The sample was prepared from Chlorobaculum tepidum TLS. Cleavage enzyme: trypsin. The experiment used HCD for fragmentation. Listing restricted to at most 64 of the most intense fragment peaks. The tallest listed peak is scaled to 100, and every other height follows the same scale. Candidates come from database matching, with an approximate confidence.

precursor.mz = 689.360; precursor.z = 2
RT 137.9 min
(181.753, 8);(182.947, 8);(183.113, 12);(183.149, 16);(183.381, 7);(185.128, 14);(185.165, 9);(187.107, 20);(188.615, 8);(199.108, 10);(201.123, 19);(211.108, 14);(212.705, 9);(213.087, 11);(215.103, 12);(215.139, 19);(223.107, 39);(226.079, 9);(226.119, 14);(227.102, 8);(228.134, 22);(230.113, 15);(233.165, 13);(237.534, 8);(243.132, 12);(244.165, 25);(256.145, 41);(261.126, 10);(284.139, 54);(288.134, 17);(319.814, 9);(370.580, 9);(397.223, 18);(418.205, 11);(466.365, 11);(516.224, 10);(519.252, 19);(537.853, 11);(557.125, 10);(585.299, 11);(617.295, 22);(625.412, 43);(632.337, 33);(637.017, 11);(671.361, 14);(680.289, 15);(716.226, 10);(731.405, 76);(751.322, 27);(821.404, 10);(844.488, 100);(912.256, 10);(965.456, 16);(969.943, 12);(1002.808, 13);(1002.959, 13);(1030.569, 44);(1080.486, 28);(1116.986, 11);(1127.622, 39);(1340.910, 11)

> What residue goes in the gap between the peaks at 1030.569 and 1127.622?
With a residue mass of 97.053, proline (P) matches the gap of 97.053.

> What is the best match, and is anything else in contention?
SYPWLVITNER
Match probability: 99%
Close rivals: none close

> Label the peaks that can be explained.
{"223.107": "a2", "397.223": "internal PWL", "418.205": "y3", "516.224": "b4-H2O", "519.252": "y4", "632.337": "y5", "731.405": "y6", "844.488": "y7", "1030.569": "y8", "1127.622": "y9"}

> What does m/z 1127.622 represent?
m/z 1127.622 is labelled y9, which refers to the last 9 residues (PWLVITNER), charge 1+.